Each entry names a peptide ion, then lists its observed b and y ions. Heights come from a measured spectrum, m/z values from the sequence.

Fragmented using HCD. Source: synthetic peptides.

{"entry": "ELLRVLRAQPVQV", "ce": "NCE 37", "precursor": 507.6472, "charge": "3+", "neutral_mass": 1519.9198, "x": [540.338,638.398,702.428,118.086,588.864,476.309,440.790,246.145,243.134,362.739,724.472,512.319], "ab": [100.0,38.0,22.0,18.0,16.0,8.0,6.0,4.0,2.0,2.0,2.0,1.0], "label": ["b9^2","b11^2","b12^2","y1","b10^2","b8^2","b7^2","y2","b2","b6^2","b6","b4"]}

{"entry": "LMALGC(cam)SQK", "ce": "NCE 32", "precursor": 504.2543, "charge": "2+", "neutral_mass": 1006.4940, "x": [763.377,579.255,245.132,692.340,316.169,894.417,362.203,147.113,522.234,275.171,447.712,346.673], "ab": [100.0,42.0,38.0,29.0,19.0,19.0,8.0,6.0,6.0,3.0,3.0,2.0], "label": ["y7","y5","b2","y6","b3","y8","y3","y1","y4","y2","y8^2","y6^2"]}

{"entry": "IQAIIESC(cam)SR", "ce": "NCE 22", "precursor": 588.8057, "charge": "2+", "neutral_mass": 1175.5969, "x": [935.461,242.150,751.340,313.187,638.256,864.424,426.271,509.214,532.264,539.355,422.182,668.398,1063.520,262.151,376.174,468.234], "ab": [100.0,63.0,57.0,43.0,29.0,29.0,26.0,13.0,12.0,7.0,3.0,3.0,2.0,1.0,1.0,1.0], "label": ["y8","b2","y6","b3","y5","y7","b4","y4","y9^2","b5","y3","b6","y9","y2","y6^2","y8^2"]}

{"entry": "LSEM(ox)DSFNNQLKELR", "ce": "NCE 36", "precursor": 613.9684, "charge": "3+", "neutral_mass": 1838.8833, "x": [288.203,545.341,417.246,658.425,624.838,1014.569,175.119,682.352,900.526,581.322,786.483,507.788,201.123,1161.637,755.870,450.767,1248.670,1363.696,863.907,330.166,273.174,820.391,393.745,329.716,592.228], "ab": [100.0,78.0,72.0,63.0,52.0,50.0,48.0,48.0,39.0,37.0,28.0,27.0,25.0,22.0,16.0,14.0,14.0,13.0,8.0,6.0,3.0,3.0,2.0,1.0,1.0], "label": ["y2","y4","y3","y5","y10^2","y8","y1","y11^2","y7","y9^2","y6","y8^2","b2","y9","y12^2","y7^2","y10","y11","y14^2","b3","y4^2","y13^2","y6^2","y5^2","b5"]}

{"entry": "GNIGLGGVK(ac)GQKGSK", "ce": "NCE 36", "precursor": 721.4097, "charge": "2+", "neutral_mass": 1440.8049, "x": [987.558,172.072,604.341,1157.664,774.447,342.177,419.261,930.537,291.166,494.283,285.156,579.336,1100.642,569.304,873.515,635.878,550.825,455.261,547.320,147.113,234.145,465.772,387.727,512.283,437.261,1270.748,668.373,692.899,895.500], "ab": [100.0,65.0,57.0,49.0,46.0,34.0,29.0,28.0,26.0,24.0,20.0,20.0,19.0,11.0,11.0,10.0,9.0,8.0,7.0,6.0,6.0,6.0,5.0,5.0,4.0,3.0,2.0,1.0,1.0], "label": ["y10","b2","y6","y12","y7","b4","y4","y9","y3","y10^2","b3","y12^2","y11","b7","y8","y13^2","y11^2","b5","y5","y1","y2","y9^2","y7^2","b6","y8^2","y13","b8","y14^2","b10"]}

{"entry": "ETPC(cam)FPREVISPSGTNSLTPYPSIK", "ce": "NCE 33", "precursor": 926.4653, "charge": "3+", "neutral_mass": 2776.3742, "x": [444.282,704.398,805.445,1005.562,1316.630,918.529,147.113,1119.604,1229.598,607.345,260.197,231.098,347.229,1116.514,1277.674,1461.758,731.383,1274.149,1017.446,1364.706,1072.073,1145.608,1220.652,1225.623,1548.790,1557.737], "ab": [100.0,73.0,34.0,14.0,14.0,11.0,10.0,10.0,10.0,9.0,8.0,7.0,7.0,6.0,6.0,6.0,5.0,5.0,4.0,4.0,2.0,2.0,2.0,2.0,2.0,2.0], "label": ["y4","y6","y7","y9","b11","y8","y1","y10","b10","y5","y2","b2","y3","b9","y12","y14","y14^2","y23^2","b8","y13","y20^2","y21^2","y11","y22^2","y15","b14"]}

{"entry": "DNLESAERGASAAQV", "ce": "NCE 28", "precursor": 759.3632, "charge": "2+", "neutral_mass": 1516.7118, "x": [759.411,230.077,1272.582,1043.475,1046.522,1201.544,246.145,343.161,1175.565,1130.507,472.204,317.182,636.794,888.453,959.490,565.757,915.417,601.276,972.438,475.251,522.241,700.824,118.086,1288.649], "ab": [100.0,54.0,46.0,30.0,30.0,29.0,28.0,23.0,16.0,15.0,11.0,10.0,10.0,10.0,10.0,9.0,8.0,7.0,6.0,5.0,5.0,5.0,2.0,2.0], "label": ["y8","b2","b13","b10","y11","b12","y2","b3","y12","b11","b4","y3","b13^2","y9","y10","b11^2","b8","b12^2","b9","y5","b10^2","b14^2","y1","y13"]}

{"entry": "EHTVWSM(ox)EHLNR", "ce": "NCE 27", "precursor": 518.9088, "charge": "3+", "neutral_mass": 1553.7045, "x": [644.809,544.751,267.109,594.285,451.711,539.305,902.415,402.246,668.347,1088.494,289.162,368.156,270.156,175.119,408.195,815.383,334.677], "ab": [100.0,97.0,67.2,35.8,31.3,19.4,17.9,16.4,11.9,10.4,9.0,9.0,7.5,6.0,6.0,3.0,1.5], "label": ["y10^2","y8^2","b2","y9^2","y7^2","y4","y7","y3","y5","y8","y2","b3","y4^2","y1","y6^2","y6","y5^2"]}

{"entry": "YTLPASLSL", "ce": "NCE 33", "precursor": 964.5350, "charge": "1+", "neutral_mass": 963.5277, "x": [587.340,700.424,219.134,265.118,378.202,633.324,419.250,332.218], "ab": [100.0,18.0,13.0,9.0,6.0,6.0,4.0,3.0], "label": ["y6","y7","y2","b2","b3","b6","y4","y3"]}

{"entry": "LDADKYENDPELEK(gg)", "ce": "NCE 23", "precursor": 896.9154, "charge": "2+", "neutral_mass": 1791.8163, "x": [729.378,1064.453,261.156,1532.675,390.198,1403.633,782.860,503.282,1290.548,835.383,844.405,958.448,1250.554,706.341,949.426,415.182,1087.490,543.277,747.341,229.118,689.828,632.325,645.778,766.841,702.320,1378.649,300.155], "ab": [100.0,100.0,71.0,42.0,41.0,34.0,32.0,28.0,21.0,18.0,17.0,17.0,17.0,16.0,16.0,12.0,12.0,11.0,6.0,5.0,5.0,4.0,4.0,4.0,3.0,3.0,2.0], "label": ["y5","b9","y1","b13","y2","b12","y12^2","y3","b11","b7","y6","y7","y9","b6","b8","b4","y8","b5","y11^2","b2","y10^2","y4","b11^2","b13^2","b12^2","y10","b3"]}

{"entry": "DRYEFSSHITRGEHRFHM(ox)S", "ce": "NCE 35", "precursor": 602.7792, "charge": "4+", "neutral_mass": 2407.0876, "x": [586.773,564.241,719.344,693.838,106.050,711.310,885.374,508.581,789.868,253.085,637.296,762.368,511.720,798.342,624.635,272.135,415.690,725.347,805.884,849.400,282.624,435.199,537.592,615.625,858.398,526.915,673.658,390.144,399.674,566.602], "ab": [100.0,38.2,32.3,22.1,19.1,14.7,14.7,13.2,13.2,11.8,11.8,11.8,10.3,10.3,8.8,7.4,5.9,5.9,5.9,5.9,4.4,4.4,4.4,4.4,4.4,2.9,2.9,1.5,1.5,1.5], "label": ["y9^2","b4","b17^3","y11^2","y1","b5","b7","y12^3","b13^2","y2","y10^2","y12^2","b8^2","b6","b15^3","b2","y6^2","b12^2","y13^2","y14^2","b4^2","b3","y13^3","y15^3","b14^2","b13^3","b16^3","y3","b6^2","y14^3"]}

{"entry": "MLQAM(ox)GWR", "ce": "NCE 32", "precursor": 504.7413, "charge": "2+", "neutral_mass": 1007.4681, "x": [764.351,636.292,418.220,245.132,877.435,565.255,175.119,373.190,439.221,382.679,283.131,361.198,444.228], "ab": [100.0,81.0,33.0,27.0,23.0,21.0,13.0,13.0,6.0,5.0,4.0,4.0,3.0], "label": ["y6","y5","y3","b2","y7","y4","y1","b3","y7^2","y6^2","y4^2","y2","b4"]}

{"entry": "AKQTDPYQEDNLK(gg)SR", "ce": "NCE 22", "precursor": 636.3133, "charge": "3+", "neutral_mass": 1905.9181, "x": [682.334,544.273,854.400,504.289,846.443,975.485,466.727,200.139,804.389,790.371,702.326,262.151,552.276,731.416,739.847,823.394,645.784,531.249,1103.544,423.725,366.212,429.246,588.762,932.447,328.198,488.246,402.698,641.325,175.119,1061.490,321.166,633.807,1176.517,309.190,866.910,1290.560], "ab": [100.0,68.0,50.0,47.0,44.0,42.0,32.0,30.0,27.0,26.0,25.0,24.0,20.0,20.0,18.0,17.0,15.0,12.0,12.0,11.0,10.0,10.0,10.0,10.0,9.0,9.0,7.0,7.0,6.0,6.0,5.0,5.0,5.0,4.0,3.0,3.0], "label": ["y10^2","b5","y13^2","y3","y6","y7","b8^2","b2","b7","y12^2","b12^2","y2","y8^2","y5","y11^2","b13^2","b11^2","b9^2","y8","y6^2","y5^2","b4","b10^2","b8","b3","y7^2","b7^2","b6","y1","b9","b6^2","y9^2","b10","y4^2","b14^2","b11"]}